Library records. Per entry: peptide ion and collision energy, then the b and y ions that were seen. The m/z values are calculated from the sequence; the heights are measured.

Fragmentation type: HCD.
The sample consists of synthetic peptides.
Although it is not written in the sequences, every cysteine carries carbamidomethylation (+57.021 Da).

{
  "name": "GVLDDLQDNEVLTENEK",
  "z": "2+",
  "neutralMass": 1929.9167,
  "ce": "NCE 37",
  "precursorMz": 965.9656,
  "mass": [147.113,157.097,270.181,276.155,385.208,390.198,500.235,519.241,613.319,620.289,716.352,733.373,832.441,856.405,961.484,1075.527,1099.490,1190.554,1318.612,1431.696,1546.723,1661.750],
  "i": [16,39,17,19,12,62,16,42,6,100,8,74,28,1,8,13,1,20,8,3,2,2],
  "annotation": ["y1","b2","b3","y2","b4","y3","b5","y4","b6","y5","y12++","y6","y7","b8","y8","y9","b10","y10","y11","y12","y13","y14"]
}

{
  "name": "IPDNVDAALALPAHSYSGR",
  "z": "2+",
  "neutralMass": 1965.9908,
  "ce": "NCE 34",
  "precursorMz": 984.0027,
  "mass": [175.119,211.144,232.140,319.172,326.171,440.214,482.236,494.254,539.282,569.268,654.309,706.327,725.346,777.364,796.384,874.417,909.468,927.461,980.505,987.501,1058.538,1171.622,1242.659,1313.696,1428.723,1527.791,1641.834,1756.861],
  "i": [6,4,2,5,4,13,6,4,9,11,8,8,3,5,11,100,2,5,4,33,46,35,30,23,33,5,3,3],
  "annotation": ["y1","b2","y2","y3","b3","b4","y4","y9++","b5","y5","b6","y6","b7","y7","b8","y8","b9","y18++","b10","y9","y10","y11","y12","y13","y14","y15","y16","y17"]
}

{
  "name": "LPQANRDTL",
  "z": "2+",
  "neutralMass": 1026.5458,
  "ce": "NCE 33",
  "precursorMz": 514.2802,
  "mass": [132.102,211.144,233.150,339.203,409.212,448.733,457.738,504.278,618.321,689.358,817.416,914.469],
  "i": [4,6,4,2,1,6,100,1,9,46,47,21],
  "annotation": ["y1","b2","y2","b3","y7++","b8++","y8++","y4","y5","y6","y7","y8"]
}

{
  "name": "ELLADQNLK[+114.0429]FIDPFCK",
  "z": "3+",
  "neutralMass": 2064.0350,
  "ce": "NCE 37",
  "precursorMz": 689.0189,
  "mass": [147.113,243.134,307.143,356.218,454.212,551.265,666.292,670.341,779.376,784.384,897.468,926.444,1168.582,1281.666,1395.709],
  "i": [5,18,42,2,12,100,19,1,10,3,2,23,8,3,2],
  "annotation": ["y1","b2","y2","b3","y3","y4","y5","b6","y6","b7","b8","y7","y8","y9","y10"]
}

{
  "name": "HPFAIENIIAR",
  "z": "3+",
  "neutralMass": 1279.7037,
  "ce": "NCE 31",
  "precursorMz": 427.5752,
  "mass": [175.119,180.124,235.119,246.156,359.240,382.187,453.224,472.324,566.309,586.367,695.351,715.410,809.394,922.478],
  "i": [30,1,28,56,100,5,48,21,35,35,15,10,25,2],
  "annotation": ["y1","y3++","b2","y2","y3","b3","b4","y4","b5","y5","b6","y6","b7","b8"]
}

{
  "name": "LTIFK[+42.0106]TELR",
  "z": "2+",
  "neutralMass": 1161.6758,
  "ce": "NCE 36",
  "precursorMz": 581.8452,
  "mass": [175.119,215.139,288.203,344.703,417.246,418.237,518.293,688.399,835.467,948.551,1049.599],
  "i": [11,23,20,2,5,11,34,49,100,50,16],
  "annotation": ["y1","b2","y2","y5++","y3","y6++","y4","y5","y6","y7","y8"]
}

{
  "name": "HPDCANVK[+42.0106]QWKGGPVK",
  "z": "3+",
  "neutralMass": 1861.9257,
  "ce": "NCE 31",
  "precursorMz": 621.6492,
  "mass": [147.113,235.119,246.181,255.592,291.110,343.234,348.132,350.146,386.229,397.666,400.255,450.259,457.277,482.719,510.177,535.311,581.214,584.846,585.372,639.788,641.867,677.385,695.257,732.346,757.401,760.857,771.451,794.325,814.914,858.917,863.441,899.510,964.431,1069.615,1092.489,1168.684,1278.568,1282.727,1353.764],
  "i": [40,57,3,1,2,9,5,2,5,2,11,4,46,5,5,17,8,6,32,4,2,6,26,2,21,33,53,35,48,10,100,50,17,39,18,9,10,7,2],
  "annotation": ["y1","b2","y2","b4++","b5++","y3","b6++","b3","y7++","b7++","y4","y8++","y5","b8++","b4","y9++","b5","y10++","y6","b10++","y11++","y12++","b6","b12++","y13++","b13++","y7","b7","y14++","b15++","y15++","y8","b8","y9","b9","y10","b10","y11","y12"]
}

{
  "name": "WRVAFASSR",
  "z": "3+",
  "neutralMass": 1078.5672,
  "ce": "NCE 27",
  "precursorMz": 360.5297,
  "mass": [175.095,175.119,210.614,221.632,257.150,262.151,330.684,343.188,349.183,420.220,442.256,447.251,513.293,567.289,638.326,660.362,731.399],
  "i": [3,17,3,2,4,17,1,16,100,90,16,27,56,20,2,28,3],
  "annotation": ["y3++","y1","y4++","b3++","b4++","y2","b5++","b2","y3","y4","b3","y8++","b4","y5","y6","b5","b6"]
}

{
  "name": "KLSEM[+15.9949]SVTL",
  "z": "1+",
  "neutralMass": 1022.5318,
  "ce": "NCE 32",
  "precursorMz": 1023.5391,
  "mass": [233.150,242.186,329.218,458.261,566.285,605.296,692.328,791.397,892.444],
  "i": [10,10,16,36,7,27,38,100,51],
  "annotation": ["y2","b2","b3","b4","y5","b5","b6","b7","b8"]
}

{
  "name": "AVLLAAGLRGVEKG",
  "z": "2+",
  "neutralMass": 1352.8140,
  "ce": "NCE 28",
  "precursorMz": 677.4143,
  "mass": [171.113,204.134,284.197,333.177,397.281,443.759,468.318,479.277,489.267,535.819,539.355,575.851,592.362,596.377,639.898,641.896,645.368,709.461,758.452,815.473,865.562,886.510,922.583,957.548,1021.652,1070.632,1150.694,1183.716],
  "i": [43,24,100,12,28,2,19,11,6,40,9,1,74,4,1,7,9,2,6,45,6,60,1,83,15,35,24,16],
  "annotation": ["b2","y2","b3","y3","b4","y9++","b5","y10++","y5","y11++","b6","b12++","y12++","b7","b13++","y13++","y6","b8","y7","y8","b9","y9","b10","y10","b11","y11","b12","y12"]
}